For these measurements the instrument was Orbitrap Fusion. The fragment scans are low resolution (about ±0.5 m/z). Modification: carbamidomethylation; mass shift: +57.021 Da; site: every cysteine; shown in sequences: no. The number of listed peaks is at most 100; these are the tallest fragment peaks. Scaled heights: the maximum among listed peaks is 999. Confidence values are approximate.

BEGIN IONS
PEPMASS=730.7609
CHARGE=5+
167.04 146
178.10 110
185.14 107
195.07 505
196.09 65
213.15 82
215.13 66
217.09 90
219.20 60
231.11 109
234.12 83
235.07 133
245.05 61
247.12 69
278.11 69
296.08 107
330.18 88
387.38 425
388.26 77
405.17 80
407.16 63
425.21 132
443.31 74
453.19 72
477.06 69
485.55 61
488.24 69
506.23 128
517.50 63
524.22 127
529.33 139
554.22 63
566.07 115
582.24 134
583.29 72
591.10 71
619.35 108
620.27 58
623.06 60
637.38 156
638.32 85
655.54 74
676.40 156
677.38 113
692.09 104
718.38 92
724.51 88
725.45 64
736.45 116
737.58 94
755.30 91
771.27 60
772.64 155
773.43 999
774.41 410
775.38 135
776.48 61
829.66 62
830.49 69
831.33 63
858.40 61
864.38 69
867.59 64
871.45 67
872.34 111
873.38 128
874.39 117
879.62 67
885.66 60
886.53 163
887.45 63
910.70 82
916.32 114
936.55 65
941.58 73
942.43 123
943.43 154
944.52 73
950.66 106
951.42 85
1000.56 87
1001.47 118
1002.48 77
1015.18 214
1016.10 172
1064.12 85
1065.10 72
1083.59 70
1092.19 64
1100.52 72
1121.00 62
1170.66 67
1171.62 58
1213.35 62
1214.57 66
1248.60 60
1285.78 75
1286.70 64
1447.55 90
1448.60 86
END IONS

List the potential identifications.
GHTEVIVPHLTESYNSHR(+10.01)DPPEEEIPFCTLK(+8.01)
ID confidence: 99%

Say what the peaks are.
- 167.04: a2
- 185.14: y3 2+
- 195.07: b2
- 213.15: b4 2+
- 278.11: b3-H2O
- 296.08: b3
- 387.38: y6 2+
- 407.16: b4-H2O
- 425.21: b4
- 506.23: b5-H2O
- 524.22: b5
- 529.33: y4
- 619.35: b6-H2O
- 620.27: b6-H2O iso1
- 637.38: b6
- 638.32: b6 iso1
- 676.40: y5
- 718.38: b7-H2O
- 736.45: b7
- 773.43: y6
- 774.41: y6 iso1
- 886.53: y7
- 887.45: y7 iso1
- 943.43: y15 2+
- 1083.59: b10
- 1092.19: b19 2+

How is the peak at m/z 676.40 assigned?
m/z 676.40 is due to y5, that is, the last 5 residues (FCTLK), charge 1+.

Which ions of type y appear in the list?
y3, y4, y5, y6, y7 and y15.

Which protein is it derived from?
Ubiquitin-like modifier-activating enzyme 6 (UBA6, A0AVT1), residues 598 to 628.

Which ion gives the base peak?
That's y6 at m/z 773.43, in other words the last 6 residues (PFCTLK), charge 1+.